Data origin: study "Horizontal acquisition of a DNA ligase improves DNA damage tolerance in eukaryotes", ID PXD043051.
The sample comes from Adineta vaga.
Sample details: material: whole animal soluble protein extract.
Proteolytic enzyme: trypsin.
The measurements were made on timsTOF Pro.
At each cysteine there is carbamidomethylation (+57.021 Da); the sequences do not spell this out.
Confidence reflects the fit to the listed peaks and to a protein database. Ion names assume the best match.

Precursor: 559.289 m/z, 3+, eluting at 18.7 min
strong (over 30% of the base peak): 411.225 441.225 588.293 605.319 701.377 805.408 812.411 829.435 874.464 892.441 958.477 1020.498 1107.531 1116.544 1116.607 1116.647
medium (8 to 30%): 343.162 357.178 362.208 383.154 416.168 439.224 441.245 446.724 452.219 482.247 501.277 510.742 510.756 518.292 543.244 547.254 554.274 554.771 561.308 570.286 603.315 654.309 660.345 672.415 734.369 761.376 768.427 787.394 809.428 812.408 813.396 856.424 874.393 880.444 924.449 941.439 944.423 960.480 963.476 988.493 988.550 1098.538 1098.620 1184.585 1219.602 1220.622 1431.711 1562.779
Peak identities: 518.292 y4, 963.476 y9, 482.247 y9 2+, 1020.498 y10, 510.756 y10 2+, 1107.531 y11, 554.274 y11 2+, 1220.622 y12, 660.345 y13 2+, 1562.779 y15, 357.178 b3, 958.477 b10, 1431.711 y14-NH3, 439.224 b4-NH3, 941.439 b10-NH3, 343.162 NEV internal
Best match: INEVISGSSAEANKEK
ID confidence: probable, 90%
Alternative assignments: INEVISGSASEANKEK, unlikely, 5%
The order of two neighbouring residues is in doubt.
Formula: C69H118N20O28
Calculated mass: 1674.8424 Da
Explained intensity: 26%
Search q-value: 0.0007
Neutral mass: 1674.845 Da
Order not fixed by the main ion series: N2-E3, S8-A10, E11-A12, N13-K16